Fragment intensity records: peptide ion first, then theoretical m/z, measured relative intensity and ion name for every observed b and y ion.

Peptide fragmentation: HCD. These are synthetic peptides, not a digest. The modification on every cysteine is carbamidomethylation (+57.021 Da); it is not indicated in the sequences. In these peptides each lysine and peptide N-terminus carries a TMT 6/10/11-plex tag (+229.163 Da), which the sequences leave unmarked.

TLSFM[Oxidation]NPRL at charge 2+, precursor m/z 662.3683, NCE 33
132.102 1 y1+
288.203 11 y2+
331.218 100 b1+
385.256 75 y3+
444.302 55 b2+
497.263 12 y8++
499.299 18 y4+
531.334 45 b3+
596.821 74 b8++
646.334 9 y5+
678.402 45 b4+
793.403 7 y6+
825.438 24 b5+
880.435 20 y7+
939.481 41 b6+
993.519 22 y8+

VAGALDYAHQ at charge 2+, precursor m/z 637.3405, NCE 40
147.076 13 y1+
284.135 36 y2+
329.239 24 b1+
355.172 4 y3+
400.276 13 b2+
457.297 15 b3+
518.236 2 y4+
528.334 35 b4+
641.418 13 b5+
756.445 100 b6+
919.509 23 b7+
990.546 13 b8+

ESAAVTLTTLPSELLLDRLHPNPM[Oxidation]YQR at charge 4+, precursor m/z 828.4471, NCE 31
175.119 2 y1+
461.216 3 y7++
517.282 2 b3+
588.319 9 b4+
664.338 5 y10++
687.387 19 b5+
699.030 17 y17+++
710.329 3 y5+
736.725 3 y18+++
770.407 12 y19+++
778.394 2 y12++
788.435 20 b6+
834.936 2 y13++
891.478 3 y14++
901.519 7 b7+
921.425 4 y7+
955.999 2 y15++
999.515 5 y16++
1002.567 4 b8+
1048.041 100 y17++
1103.615 3 b9+
1104.583 10 y18++
1155.107 12 y19++
1195.678 2 b20++
1205.631 12 y20++
1216.699 2 b10+
1262.173 3 y21++
1312.697 1 y22++

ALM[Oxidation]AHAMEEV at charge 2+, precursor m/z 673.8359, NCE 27
118.086 1 y1+
247.129 2 y2+
301.207 1 b1+
358.158 2 y6++
376.171 3 y3+
385.215 19 b5++
414.291 1 b2+
420.734 42 b6++
486.254 33 b7++
507.212 4 y4+
550.775 68 b8++
561.327 2 b3+
578.249 3 y5+
615.296 100 b9++
632.364 5 b4+
715.308 2 y6+
769.423 11 b5+
840.460 7 b6+
971.500 3 b7+

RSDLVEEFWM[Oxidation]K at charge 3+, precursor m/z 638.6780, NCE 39
193.639 2 b1++
237.155 2 b2++
294.669 100 b3++
351.211 23 b4++
355.199 6 y3++
376.276 53 y1+
386.271 4 b1+
400.745 21 b5++
428.733 1 y4++
465.266 58 b6++
473.303 1 b2+
523.311 30 y2+
529.788 86 b7++
588.330 16 b3+
603.322 29 b8++
696.361 6 b9++
701.414 8 b4+
709.390 10 y3+
800.483 5 b5+
856.459 3 y4+
929.525 11 b6+
1058.568 18 b7+
1205.636 6 b8+

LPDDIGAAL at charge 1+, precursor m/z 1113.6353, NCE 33
343.254 98 b1+
440.307 3 b2+
444.282 1 y5+
555.334 37 b3+
670.361 100 b4+
771.388 17 y8+
783.445 18 b5+
840.466 17 b6+
911.504 22 b7+
982.541 14 b8+

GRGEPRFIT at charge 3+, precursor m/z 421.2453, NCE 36
120.066 45 y1+
222.150 25 b2++
250.661 10 b3++
287.192 8 b1+
315.182 100 b4++
363.708 14 b5++
441.759 12 b6++
515.293 12 b7++
571.835 4 b8++
629.357 6 b4+
633.372 51 y5+
819.436 6 y7+